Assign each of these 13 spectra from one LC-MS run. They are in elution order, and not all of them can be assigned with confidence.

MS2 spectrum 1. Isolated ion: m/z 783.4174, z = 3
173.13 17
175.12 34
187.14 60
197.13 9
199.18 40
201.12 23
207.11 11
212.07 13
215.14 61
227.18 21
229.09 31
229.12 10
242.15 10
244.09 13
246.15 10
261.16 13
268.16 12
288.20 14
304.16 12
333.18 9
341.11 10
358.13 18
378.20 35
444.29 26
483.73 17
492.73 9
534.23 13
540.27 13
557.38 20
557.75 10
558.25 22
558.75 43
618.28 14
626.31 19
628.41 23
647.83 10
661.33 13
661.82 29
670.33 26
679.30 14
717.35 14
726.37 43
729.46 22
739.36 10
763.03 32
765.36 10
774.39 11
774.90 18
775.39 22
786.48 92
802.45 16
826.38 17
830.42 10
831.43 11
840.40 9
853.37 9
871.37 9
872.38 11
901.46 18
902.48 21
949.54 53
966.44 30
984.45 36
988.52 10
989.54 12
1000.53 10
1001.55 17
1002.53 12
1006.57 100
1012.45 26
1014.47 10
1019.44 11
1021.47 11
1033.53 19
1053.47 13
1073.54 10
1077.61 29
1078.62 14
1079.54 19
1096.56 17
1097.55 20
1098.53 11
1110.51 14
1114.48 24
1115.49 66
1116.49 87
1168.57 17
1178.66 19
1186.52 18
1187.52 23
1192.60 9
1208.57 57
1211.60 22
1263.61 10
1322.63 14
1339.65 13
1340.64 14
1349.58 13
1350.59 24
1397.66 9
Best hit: IITHC[Carbamidomethyl]NTGSLATAGYGTALGVIR picked at isotope +2 (almost certain, 99%)
Bond coverage: 16 of 22
Protein: Methylthioribose-1-phosphate isomerase (100114382, A0A7M7G608)
Organism: Nasonia vitripennis
Order not shown by the fragments: T3-N6, G8-S9, G20-V21
Annotation:
175.12,y1
199.18,a2
227.18,b2
242.15,int. ALG
288.20,y2
444.29,y4
483.73,b9-H2O++
492.73,b9++
540.27,b10-H2O++
557.38,y5
626.31,b12-H2O++
628.41,y6
661.82,b13-H2O++
729.46,y7
739.36,b6
786.48,y8
840.40,b7
949.54,y9
966.44,b9-H2O
984.45,b9
989.54,y10-NH3
1006.57,y10
1077.61,y11
1079.54,b10-H2O
1097.55,b10
1168.57,b11
1178.66,y12

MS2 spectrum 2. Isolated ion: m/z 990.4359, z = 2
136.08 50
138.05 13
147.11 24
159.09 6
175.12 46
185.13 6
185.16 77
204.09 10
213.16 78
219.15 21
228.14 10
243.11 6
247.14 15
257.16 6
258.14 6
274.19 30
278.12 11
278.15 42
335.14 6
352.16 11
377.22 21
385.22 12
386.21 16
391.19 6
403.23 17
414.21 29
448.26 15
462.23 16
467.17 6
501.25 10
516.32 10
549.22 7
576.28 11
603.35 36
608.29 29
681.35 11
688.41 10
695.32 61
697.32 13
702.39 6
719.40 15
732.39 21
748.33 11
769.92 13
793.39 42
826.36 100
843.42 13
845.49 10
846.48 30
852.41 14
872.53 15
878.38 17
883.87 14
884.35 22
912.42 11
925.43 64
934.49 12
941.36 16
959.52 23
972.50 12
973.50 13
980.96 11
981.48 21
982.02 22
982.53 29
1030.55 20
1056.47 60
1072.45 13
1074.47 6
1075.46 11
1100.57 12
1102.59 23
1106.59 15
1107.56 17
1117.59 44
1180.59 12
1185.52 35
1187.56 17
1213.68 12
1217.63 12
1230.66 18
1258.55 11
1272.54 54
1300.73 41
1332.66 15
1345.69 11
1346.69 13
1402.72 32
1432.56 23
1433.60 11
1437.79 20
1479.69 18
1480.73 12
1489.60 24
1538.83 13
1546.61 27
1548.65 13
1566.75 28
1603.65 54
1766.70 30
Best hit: IVYGGGC[Carbamidomethyl]SEMVMSC[Carbamidomethyl]AVMK picked at isotope +1 (almost certain, 99%)
Bond coverage: 16 of 17
Protein: T-complex protein 1 subunit beta (A0A7M7LNN9)
Organism: Nasonia vitripennis
Order not shown by the fragments: I1-V2
Annotation:
136.08,Imm-Y
147.11,y1
185.16,a2
213.16,b2
278.15,y2
335.14,int. YGGG
377.22,y3
448.26,y4
608.29,y5
695.32,y6
826.36,y7
883.87,y16++
925.43,y8
1056.47,y9
1185.52,y10
1272.54,y11
1432.56,y12
1489.60,y13
1546.61,y14
1603.65,y15
1766.70,y16

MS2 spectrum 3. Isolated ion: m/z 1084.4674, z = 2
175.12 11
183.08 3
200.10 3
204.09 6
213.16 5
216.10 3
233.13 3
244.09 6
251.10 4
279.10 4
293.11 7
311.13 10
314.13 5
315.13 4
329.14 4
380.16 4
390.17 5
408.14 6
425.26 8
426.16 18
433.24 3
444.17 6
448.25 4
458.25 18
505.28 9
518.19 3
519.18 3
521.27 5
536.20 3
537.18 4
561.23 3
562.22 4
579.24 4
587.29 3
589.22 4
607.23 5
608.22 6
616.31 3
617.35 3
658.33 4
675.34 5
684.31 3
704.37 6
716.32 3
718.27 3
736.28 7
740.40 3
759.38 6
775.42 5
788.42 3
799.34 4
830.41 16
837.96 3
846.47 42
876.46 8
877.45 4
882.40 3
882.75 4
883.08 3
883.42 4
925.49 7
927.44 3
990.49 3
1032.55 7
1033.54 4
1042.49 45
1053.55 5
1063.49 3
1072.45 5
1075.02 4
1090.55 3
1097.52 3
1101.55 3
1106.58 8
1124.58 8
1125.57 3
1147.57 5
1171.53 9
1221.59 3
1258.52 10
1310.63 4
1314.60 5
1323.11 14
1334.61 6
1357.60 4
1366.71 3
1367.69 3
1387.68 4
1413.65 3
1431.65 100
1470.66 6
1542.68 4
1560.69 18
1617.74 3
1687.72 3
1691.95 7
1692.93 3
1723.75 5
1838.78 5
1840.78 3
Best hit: EAQDYEPYEPDATAEPWR picked at isotope +1 (almost certain, 99%)
Bond coverage: 12 of 17
Protein: F-actin-capping protein subunit alpha (100123517, A0A7M7G7P7)
Organism: Nasonia vitripennis
Order not shown by the fragments: E1-Q3, P7-Y8, P10-D11, P16-W17
Annotation:
175.12,y1
183.08,b2-H2O
200.10,int. AQ
216.10,int. QD-CO
244.09,int. QD
251.10,int. DY-CO
279.10,int. DY
293.11,int. YE
311.13,b3-H2O
315.13,int. AQD
329.14,b3
408.14,int. DYE
426.16,b4-H2O
444.17,b4
458.25,y3
536.20,int. QDYE
579.24,a5
587.29,y4
589.22,b5-H2O
607.23,b5
658.33,y5
716.32,y12++
718.27,b6-H2O
736.28,b6
759.38,y6
830.41,y7
1042.49,y9
1171.53,y10
1413.65,y12-H2O
1431.65,y12
1542.68,y13-H2O
1560.69,y13
1723.75,y14
1838.78,y15

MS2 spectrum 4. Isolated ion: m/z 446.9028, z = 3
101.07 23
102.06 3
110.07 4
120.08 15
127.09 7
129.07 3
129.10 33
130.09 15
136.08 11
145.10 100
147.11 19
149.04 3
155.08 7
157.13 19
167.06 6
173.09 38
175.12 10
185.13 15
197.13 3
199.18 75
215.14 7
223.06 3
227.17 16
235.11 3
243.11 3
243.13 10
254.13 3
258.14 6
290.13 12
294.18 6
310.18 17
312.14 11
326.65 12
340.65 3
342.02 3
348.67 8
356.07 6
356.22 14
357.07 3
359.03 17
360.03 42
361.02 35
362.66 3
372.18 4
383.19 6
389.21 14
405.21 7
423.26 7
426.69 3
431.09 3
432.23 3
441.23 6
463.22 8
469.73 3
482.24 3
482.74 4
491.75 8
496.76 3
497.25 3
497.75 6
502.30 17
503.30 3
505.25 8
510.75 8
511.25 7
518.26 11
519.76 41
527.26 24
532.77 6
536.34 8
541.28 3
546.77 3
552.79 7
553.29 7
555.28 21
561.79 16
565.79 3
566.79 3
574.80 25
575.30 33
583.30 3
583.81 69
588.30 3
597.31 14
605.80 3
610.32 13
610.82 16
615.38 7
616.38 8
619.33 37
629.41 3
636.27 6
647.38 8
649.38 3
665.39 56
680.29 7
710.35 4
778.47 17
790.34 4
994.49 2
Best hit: TALAIDTIINQK plus a calcium ion in place of two protons (+37.947 Da), site not determined (highly likely, 90%)
Protein: ATP synthase subunit alpha (100118763, A0A7M6UW39)
Organism: Nasonia vitripennis
Annotation:
101.07,Imm-Q
129.10,y1-H2O
130.09,y1-NH3
145.10,a2
147.11,y1
155.08,b2-H2O
173.09,b2
258.14,y2-NH3
372.18,y3-NH3
389.21,y3
426.69,y7-NH3++
441.23,parent-NH3+++
482.74,y8-H2O++
491.75,y8++
502.30,y4
518.26,y9-H2O++
527.26,y9++
574.80,y10-H2O++
575.30,y10-NH3++
583.81,y10++
610.32,y11-H2O++
610.82,y11-NH3++
615.38,y5
619.33,y11++

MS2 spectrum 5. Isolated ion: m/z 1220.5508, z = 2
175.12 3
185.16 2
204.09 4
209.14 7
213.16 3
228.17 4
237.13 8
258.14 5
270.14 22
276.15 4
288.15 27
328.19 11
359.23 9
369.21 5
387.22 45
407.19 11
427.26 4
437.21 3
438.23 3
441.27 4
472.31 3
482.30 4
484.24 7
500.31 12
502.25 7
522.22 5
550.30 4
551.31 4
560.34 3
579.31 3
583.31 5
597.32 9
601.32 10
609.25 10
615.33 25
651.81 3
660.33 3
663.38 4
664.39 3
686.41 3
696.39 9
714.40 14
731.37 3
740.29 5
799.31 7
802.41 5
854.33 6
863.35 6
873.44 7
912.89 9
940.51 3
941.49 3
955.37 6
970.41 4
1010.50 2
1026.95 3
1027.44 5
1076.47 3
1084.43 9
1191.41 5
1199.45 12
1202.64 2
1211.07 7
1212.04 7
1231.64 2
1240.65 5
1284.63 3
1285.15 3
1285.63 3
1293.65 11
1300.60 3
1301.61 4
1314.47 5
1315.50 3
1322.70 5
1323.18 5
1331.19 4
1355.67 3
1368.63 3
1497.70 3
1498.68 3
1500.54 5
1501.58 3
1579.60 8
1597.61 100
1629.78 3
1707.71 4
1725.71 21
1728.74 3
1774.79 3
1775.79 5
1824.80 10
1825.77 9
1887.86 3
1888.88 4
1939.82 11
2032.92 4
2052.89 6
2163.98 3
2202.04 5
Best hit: SSIVIDVKPWDDETNMSDMEK picked at isotope +1 (almost certain, 99%)
Bond coverage: 16 of 20
Protein: Elongation factor 1-beta (A0A7M7G5E6)
Organism: Nasonia vitripennis
Order not shown by the fragments: S1-I3, E13-T14, E20-K21
Annotation:
185.16,int. IV-CO
213.16,int. IV
228.17,int. VK
258.14,y2-H2O
270.14,b3-H2O
276.15,y2
288.15,b3
328.19,int. VID
359.23,a4
369.21,b4-H2O
387.22,b4
407.19,y3
441.27,int. IVID
472.31,a5
482.30,b5-H2O
500.31,b5
522.22,y4
597.32,b6-H2O
609.25,y5
615.33,b6
686.41,a7
696.39,b7-H2O
714.40,b7
740.29,y6
799.31,y13++
854.33,y7
863.35,y14++
912.89,y15++
1026.95,y17++
1027.44,y17++ M+1
1076.47,y18++
1084.43,y9
1199.45,y10
1240.65,b11
1314.47,y11
1500.54,y12
1579.60,y13-H2O
1597.61,y13
1725.71,y14
1939.82,y16
2032.92,b18
2052.89,y17

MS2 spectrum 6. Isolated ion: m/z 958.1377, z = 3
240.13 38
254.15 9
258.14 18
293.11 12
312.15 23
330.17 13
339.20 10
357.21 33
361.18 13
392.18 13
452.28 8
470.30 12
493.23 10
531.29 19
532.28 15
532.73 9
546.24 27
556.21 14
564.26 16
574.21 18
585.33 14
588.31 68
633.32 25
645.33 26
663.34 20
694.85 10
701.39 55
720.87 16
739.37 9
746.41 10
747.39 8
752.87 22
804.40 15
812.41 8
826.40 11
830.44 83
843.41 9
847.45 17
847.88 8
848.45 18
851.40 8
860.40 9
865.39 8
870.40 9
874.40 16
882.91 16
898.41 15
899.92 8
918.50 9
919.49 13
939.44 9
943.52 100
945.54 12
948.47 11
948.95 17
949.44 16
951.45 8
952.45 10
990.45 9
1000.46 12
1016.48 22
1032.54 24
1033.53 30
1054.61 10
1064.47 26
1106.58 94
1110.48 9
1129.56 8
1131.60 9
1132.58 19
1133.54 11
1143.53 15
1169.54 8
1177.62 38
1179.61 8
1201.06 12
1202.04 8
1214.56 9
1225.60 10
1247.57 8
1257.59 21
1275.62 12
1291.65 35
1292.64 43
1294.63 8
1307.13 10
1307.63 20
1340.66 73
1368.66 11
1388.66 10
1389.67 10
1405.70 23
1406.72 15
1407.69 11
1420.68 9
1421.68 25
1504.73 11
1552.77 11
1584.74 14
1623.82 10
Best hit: EKVLDEEM[Oxidation]KEAFNNAYLELGGLGER picked at isotope +2 (almost certain, 99%)
Bond coverage: 18 of 24
Order not shown by the fragments: E1-K2, K9-E10, G21-L22, G23-R25
Annotation:
240.13,b2-H2O
258.14,b2
339.20,b3-H2O
357.21,b3
361.18,y3
452.28,b4-H2O
470.30,b4
531.29,y5
585.33,b5
588.31,y6
694.85,y13-NH3++
701.39,y7
812.41,y15++
826.40,b7-NH3
830.44,y8
843.41,b7
874.40,b15-NH3++
882.91,b15++
943.52,y9
951.45,parent-H2O+++
990.45,b8
1106.58,y10
1133.54,b19-NH3++
1143.53,y20++
1177.62,y11
1201.06,y21++
1225.60,y22-CH4SO++
1247.57,b10
1257.59,y22++
1275.62,b23-NH3++
1291.65,y12
1307.13,y23++
1307.63,y23++ M+1
1388.66,y13-NH3
1389.67,y13-NH3 M+1
1405.70,y13
1552.77,y14
1623.82,y15

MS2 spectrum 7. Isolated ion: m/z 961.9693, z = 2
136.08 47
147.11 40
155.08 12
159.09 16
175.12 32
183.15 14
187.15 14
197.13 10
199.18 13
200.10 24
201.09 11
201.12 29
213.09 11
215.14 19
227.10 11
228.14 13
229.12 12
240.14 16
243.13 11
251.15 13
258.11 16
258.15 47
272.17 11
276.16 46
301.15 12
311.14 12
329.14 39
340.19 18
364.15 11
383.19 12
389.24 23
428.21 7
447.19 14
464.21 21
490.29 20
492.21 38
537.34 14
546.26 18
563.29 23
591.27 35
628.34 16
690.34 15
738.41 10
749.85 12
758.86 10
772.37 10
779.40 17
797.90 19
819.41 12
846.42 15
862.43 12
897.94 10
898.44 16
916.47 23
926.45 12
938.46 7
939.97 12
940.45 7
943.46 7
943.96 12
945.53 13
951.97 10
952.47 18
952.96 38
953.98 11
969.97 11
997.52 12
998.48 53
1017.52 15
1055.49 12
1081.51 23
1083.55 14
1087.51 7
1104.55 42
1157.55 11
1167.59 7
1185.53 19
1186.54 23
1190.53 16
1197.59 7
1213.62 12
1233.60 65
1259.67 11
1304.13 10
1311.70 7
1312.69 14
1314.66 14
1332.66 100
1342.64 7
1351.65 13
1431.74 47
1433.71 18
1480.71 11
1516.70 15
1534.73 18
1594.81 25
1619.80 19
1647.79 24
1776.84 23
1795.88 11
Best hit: not identified

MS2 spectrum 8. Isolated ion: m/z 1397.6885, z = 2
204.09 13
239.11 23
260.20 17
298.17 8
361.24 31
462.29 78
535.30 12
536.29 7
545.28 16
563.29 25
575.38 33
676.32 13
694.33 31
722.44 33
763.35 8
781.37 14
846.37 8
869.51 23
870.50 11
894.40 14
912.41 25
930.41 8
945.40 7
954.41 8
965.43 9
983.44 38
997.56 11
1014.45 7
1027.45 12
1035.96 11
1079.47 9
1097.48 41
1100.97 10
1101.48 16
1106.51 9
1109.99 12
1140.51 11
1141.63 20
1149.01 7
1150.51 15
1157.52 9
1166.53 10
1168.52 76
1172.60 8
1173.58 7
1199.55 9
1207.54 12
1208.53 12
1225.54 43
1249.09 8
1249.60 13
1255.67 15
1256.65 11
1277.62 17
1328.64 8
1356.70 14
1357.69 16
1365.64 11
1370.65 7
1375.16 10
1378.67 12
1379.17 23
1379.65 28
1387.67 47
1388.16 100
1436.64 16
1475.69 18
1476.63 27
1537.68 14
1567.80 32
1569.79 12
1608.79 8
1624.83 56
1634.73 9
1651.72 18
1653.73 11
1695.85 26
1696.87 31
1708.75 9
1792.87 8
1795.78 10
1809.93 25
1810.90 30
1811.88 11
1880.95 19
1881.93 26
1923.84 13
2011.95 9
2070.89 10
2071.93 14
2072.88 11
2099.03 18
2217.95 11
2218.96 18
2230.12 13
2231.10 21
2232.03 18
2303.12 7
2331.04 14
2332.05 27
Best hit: HTGPGIMSMANAGPNTNGSQFFITTIK picked at isotope +2 (almost certain, 99%)
Bond coverage: 20 of 26
Protein: Peptidyl-prolyl cis-trans isomerase (100114083, K7IM71)
Organism: Nasonia vitripennis
Order not shown by the fragments: H1-T2, G3-I6, P14-N15, I26-K27
Annotation:
239.11,b2
260.20,y2
361.24,y3
462.29,y4
535.30,a6
545.28,b6-H2O
563.29,b6
575.38,y5
676.32,b7-H2O
694.33,b7
722.44,y6
763.35,b8-H2O
781.37,b8
846.37,b18-NH3++
869.51,y7
894.40,b9-H2O
912.41,b9
965.43,b10-H2O
983.44,b10
997.56,y8
1027.45,b21-NH3++
1035.96,b21++
1079.47,b11-H2O
1097.48,b11
1100.97,b22-NH3++
1106.51,y21-H2O++
1141.63,y10
1150.51,b12-H2O
1157.52,b23-NH3++
1168.52,b12
1207.54,b13-H2O
1208.53,b13-NH3
1225.54,b13
1255.67,y11
1277.62,y25++
1356.70,y12
1387.67,parent-H2O++
1388.16,parent-NH3++
1436.64,b15
1537.68,b16
1567.80,y14
1624.83,y15
1651.72,b17
1695.85,y16
1696.87,y16 M+1
1708.75,b18
1792.87,y17-NH3
1795.78,b19
1880.95,y18
1923.84,b20
2070.89,b21
2099.03,y20
2217.95,b22
2218.96,b22 M+1
2331.04,b23
2332.05,b23 M+1

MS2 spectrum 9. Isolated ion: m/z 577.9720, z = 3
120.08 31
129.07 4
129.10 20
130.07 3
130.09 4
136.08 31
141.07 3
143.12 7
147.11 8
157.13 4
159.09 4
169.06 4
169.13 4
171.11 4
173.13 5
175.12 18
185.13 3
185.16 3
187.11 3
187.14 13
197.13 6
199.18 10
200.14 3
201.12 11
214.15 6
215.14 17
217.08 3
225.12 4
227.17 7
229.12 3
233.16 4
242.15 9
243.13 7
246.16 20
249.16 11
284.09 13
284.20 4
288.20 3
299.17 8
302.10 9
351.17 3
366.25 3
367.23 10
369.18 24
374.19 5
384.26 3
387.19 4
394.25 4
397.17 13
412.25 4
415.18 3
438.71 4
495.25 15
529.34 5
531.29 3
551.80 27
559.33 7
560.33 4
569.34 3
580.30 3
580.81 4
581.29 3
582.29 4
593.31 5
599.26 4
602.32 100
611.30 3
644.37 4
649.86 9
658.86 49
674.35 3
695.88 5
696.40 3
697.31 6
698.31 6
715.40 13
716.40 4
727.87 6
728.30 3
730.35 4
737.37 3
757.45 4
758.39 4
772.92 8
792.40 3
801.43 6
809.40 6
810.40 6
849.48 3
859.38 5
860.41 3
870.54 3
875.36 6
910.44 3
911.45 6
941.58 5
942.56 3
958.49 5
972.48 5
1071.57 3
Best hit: EGDLLTLLESEREAR picked at isotope +1 (almost certain, 99%)
Bond coverage: 12 of 14
Protein: Small ribosomal subunit protein eS28 (100114027, A0A7M7LJU3)
Organism: Nasonia vitripennis
Order not shown by the fragments: S10-E11, R12-E13
Annotation:
169.06,b2-H2O
175.12,y1
187.14,int. LT-CO
197.13,int. LT-H2O
199.18,int. LL-CO
201.12,int. DL-CO
215.14,int. LT
217.08,int. ES
225.12,int. LE-H2O
227.17,int. LL
229.12,int. DL
243.13,int. LE
246.16,y2
284.09,b3-H2O
302.10,b3
374.19,y6++
387.19,a4
397.17,b4-H2O
415.18,b4
438.71,y7++
495.25,y8++
531.29,y4
551.80,y9++
593.31,y10-H2O++
602.32,y10++
611.30,b6-H2O
649.86,y11-H2O++
658.86,y11++
715.40,y12++
730.35,y6-NH3
772.92,y13++
801.43,y14++

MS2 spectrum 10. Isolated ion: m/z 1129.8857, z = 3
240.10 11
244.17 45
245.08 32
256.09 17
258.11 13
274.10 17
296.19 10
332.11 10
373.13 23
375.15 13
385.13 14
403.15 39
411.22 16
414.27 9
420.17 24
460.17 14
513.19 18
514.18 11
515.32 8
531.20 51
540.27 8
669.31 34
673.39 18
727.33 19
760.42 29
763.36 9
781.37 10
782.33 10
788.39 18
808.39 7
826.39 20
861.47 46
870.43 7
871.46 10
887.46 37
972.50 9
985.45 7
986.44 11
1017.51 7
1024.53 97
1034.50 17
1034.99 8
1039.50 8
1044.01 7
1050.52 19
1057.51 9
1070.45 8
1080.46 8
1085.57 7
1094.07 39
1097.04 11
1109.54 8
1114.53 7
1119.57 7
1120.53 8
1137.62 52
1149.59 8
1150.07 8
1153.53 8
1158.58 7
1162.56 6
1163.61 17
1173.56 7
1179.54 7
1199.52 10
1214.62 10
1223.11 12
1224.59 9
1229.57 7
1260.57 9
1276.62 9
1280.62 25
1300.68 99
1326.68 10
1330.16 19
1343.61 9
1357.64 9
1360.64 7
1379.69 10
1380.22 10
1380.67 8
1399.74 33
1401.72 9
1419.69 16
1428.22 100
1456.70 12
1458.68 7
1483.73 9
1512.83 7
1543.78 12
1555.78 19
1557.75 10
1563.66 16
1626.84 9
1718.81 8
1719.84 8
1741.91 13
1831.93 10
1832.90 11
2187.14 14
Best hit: ASDEQPVVDEEPGYKDNLVYIYTSGTTGLPK picked at isotope +2 (almost certain, 99%)
Bond coverage: 21 of 30
Protein: Very long-chain fatty acid transport protein (A0A7M7TCC7)
Organism: Nasonia vitripennis
Order not shown by the fragments: A1-D3, P12-K15, D16-N17, G25-T26, G28-L29, P30-K31
Annotation:
240.10,int. EQ-H2O
244.17,y2
245.08,int. DE
256.09,b3-H2O
258.11,int. EQ
274.10,b3
296.19,int. PVV
332.11,int. SDE
373.13,int. DEQ
375.15,a4
385.13,b4-H2O
403.15,b4
411.22,int. PVVD
414.27,y4
460.17,int. SDEQ
513.19,b5-H2O
514.18,b5-NH3
515.32,y5
531.20,b5
540.27,int. PVVDE
669.31,int. PVVDEE
673.39,y7
727.33,b7
760.42,y8
808.39,b8-H2O
826.39,b8
861.47,y9
871.46,y16++
985.45,b18-NH3++
1024.53,y10
1070.45,b10
1085.57,y20-NH3++
1094.07,y20++
1137.62,y11
1149.59,y21-H2O++
1150.07,y21-NH3++
1158.58,y21++
1199.52,b11
1223.11,y22++
1280.62,y23++
1300.68,y12
1330.16,y24++
1379.69,y25++
1399.74,y13
1419.69,y26-NH3++
1428.22,y26++
1483.73,y27-NH3++
1512.83,y14
1741.91,y16
2187.14,y20

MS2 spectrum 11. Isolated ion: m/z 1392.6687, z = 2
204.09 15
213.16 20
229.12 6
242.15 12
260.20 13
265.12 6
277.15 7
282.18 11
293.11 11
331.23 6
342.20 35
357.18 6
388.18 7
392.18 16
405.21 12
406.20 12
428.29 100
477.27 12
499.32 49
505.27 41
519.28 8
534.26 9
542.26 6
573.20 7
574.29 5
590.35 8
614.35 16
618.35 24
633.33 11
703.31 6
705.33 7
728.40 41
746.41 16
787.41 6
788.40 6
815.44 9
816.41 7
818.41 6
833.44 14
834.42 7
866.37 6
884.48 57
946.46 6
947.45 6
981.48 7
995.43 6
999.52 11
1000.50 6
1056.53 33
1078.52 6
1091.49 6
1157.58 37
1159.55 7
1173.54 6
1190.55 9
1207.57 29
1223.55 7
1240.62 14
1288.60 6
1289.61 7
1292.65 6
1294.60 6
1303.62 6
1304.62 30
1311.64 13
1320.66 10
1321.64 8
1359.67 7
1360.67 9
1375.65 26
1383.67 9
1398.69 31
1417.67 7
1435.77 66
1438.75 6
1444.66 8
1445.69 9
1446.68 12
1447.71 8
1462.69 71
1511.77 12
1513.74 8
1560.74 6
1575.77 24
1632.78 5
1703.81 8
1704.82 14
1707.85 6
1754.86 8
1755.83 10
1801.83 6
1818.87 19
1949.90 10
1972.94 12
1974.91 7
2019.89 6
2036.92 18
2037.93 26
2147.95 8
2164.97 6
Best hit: IVEYLQSMNEISAM[Oxidation]TGDGVNDAPALK picked at isotope +2 (almost certain, 99%)
Bond coverage: 22 of 25
Protein: Calcium-transporting ATPase (100113791, A0A7M7T782)
Organism: Nasonia vitripennis
Order not shown by the fragments: I1-V2, G18-V19, L25-K26
Annotation:
213.16,b2
229.12,int. VE
242.15,int. LQ
260.20,y2
265.12,int. EY-CO
277.15,int. YL
282.18,int. PAL
293.11,int. EY
331.23,y3
342.20,b3
357.18,int. NEI
388.18,int. EYL-H2O
392.18,int. VEY
405.21,int. YLQ
406.20,int. EYL
428.29,y4
477.27,a4
499.32,y5
505.27,b4
534.26,int. EYLQ
590.35,a5
614.35,y6
618.35,b5
728.40,y7
746.41,b6
815.44,b7-H2O
816.41,b7-NH3
833.44,b7
884.48,y9
946.46,b8-H2O
947.45,b8-NH3
999.52,y10
1056.53,y11
1078.52,b9
1157.58,y12
1190.55,b10-NH3
1207.57,b10
1240.62,y13-CH4SO
1292.65,a11
1303.62,b11-NH3
1304.62,y13
1320.66,b11
1359.67,parent-CH4SO++
1375.65,y14
1398.69,y15-CH4SO
1444.66,y15-H2O
1462.69,y15
1511.77,y16-CH4SO
1575.77,y16
1704.82,y17
1754.86,y18-CH4SO
1801.83,y18-NH3
1818.87,y18
1949.90,y19
1972.94,y20-CH4SO
2019.89,y20-NH3
2036.92,y20
2037.93,b19-NH3
2147.95,y21-NH3
2164.97,y21

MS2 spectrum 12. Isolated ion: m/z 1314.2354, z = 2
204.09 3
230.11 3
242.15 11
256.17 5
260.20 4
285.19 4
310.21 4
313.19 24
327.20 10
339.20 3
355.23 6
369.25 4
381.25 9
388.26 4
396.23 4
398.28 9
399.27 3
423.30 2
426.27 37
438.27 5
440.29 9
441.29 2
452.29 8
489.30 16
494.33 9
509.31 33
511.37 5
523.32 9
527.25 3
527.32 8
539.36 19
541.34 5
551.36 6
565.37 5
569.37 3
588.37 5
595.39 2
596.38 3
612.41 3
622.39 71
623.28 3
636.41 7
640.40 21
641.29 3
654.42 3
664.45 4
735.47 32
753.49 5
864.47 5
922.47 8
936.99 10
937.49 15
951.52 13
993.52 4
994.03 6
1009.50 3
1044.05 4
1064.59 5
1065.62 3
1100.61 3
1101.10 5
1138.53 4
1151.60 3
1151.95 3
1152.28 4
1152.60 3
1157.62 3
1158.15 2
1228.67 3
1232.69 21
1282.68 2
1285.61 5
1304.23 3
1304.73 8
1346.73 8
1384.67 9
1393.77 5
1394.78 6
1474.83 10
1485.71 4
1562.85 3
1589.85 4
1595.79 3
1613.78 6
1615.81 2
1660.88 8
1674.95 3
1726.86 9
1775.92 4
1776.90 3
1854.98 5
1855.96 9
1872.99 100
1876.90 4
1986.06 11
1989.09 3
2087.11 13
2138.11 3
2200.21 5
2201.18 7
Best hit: AVAALLTIPDADKNPALSEFVTQIK picked at isotope +2 (almost certain, 99%)
Bond coverage: 19 of 24
Protein: TATA-binding protein interacting (TIP20) domain-containing protein (A0A7M7G789)
Organism: Nasonia vitripennis
Order not shown by the fragments: A1-A3, P15-A16, E19-F20, I24-K25
Annotation:
230.11,int. TQ
242.15,b3
256.17,int. AAL
260.20,y2
285.19,a4
313.19,b4
355.23,int. VAAL
369.25,int. AALL
388.26,y3
396.23,int. NPAL
398.28,a5
426.27,b5
489.30,y4
527.25,int. PDADK
539.36,b6
588.37,y5
612.41,a7
622.39,b7-H2O
640.40,b7
641.29,int. PDADKN
735.47,b8-H2O
753.49,b8
864.47,y7
936.99,y17++
937.49,b19-NH3++
951.52,y8
993.52,y18++
994.03,y18++ M+1
1044.05,y19++
1064.59,y9
1100.61,y20++
1232.69,y11
1304.23,parent-H2O++
1304.73,parent-NH3++
1346.73,y12
1393.77,b14
1394.78,b14 M+1
1474.83,y13
1589.85,y14
1660.88,y15
1674.95,b17
1775.92,y16
1854.98,y17-H2O
1855.96,y17-NH3
1872.99,y17
1986.06,y18
2087.11,y19
2200.21,y20

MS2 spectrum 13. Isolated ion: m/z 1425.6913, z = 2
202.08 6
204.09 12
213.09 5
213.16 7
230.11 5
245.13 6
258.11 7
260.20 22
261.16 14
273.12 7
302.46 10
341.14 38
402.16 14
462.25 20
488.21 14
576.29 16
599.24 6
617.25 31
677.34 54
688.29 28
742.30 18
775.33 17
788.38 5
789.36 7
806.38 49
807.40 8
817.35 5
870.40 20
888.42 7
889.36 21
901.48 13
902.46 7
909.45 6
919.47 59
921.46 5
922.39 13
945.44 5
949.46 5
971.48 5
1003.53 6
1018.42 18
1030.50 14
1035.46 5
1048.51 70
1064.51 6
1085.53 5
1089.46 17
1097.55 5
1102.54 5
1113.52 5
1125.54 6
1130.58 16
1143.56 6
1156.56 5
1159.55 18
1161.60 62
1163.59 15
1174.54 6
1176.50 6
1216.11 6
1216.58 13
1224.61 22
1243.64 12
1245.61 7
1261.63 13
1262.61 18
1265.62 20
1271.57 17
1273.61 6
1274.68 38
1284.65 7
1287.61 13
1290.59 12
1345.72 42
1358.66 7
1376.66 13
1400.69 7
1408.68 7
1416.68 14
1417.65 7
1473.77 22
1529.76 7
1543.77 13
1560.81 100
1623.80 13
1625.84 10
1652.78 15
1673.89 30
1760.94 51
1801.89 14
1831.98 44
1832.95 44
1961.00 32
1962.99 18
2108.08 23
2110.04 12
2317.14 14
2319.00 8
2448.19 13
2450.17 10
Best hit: SGGAEPDQFEASISQALLELETNSDLK picked at isotope +1 (almost certain, 99%)
Bond coverage: 20 of 26
Protein: 40S ribosomal protein S7 (100114772, A0A7M7QMA7)
Organism: Nasonia vitripennis
Order not shown by the fragments: S1-G3, P6-Q8, S24-D25, L26-K27
Annotation:
202.08,b3
213.09,int. PD
245.13,a4
258.11,int. GAE
260.20,y2
273.12,b4
341.14,int. PDQ
402.16,b5
462.25,y4
488.21,int. PDQF
576.29,y5
677.34,y6
742.30,b8
788.38,y7-H2O
789.36,y7-NH3
806.38,y7
889.36,b9
919.47,y8
1018.42,b10
1030.50,y9-H2O
1048.51,y9
1089.46,b11
1161.60,y10
1176.50,b12
1216.11,y22-NH3++
1224.61,y22++
1271.57,b13-H2O
1274.68,y11
1345.72,y12
1416.68,parent-NH3++
1473.77,y13
1543.77,y14-NH3
1560.81,y14
1673.89,y15
1760.94,y16
1801.89,b18
1831.98,y17
1961.00,y18
2108.08,y19
2448.19,y22

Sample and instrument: The sample was prepared from Nasonia vitripennis. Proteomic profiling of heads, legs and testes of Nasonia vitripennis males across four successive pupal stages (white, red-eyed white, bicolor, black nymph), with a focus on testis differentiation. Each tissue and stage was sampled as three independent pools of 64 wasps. The sample was digested using trypsin. The peptides were measured on Q Exactive HF.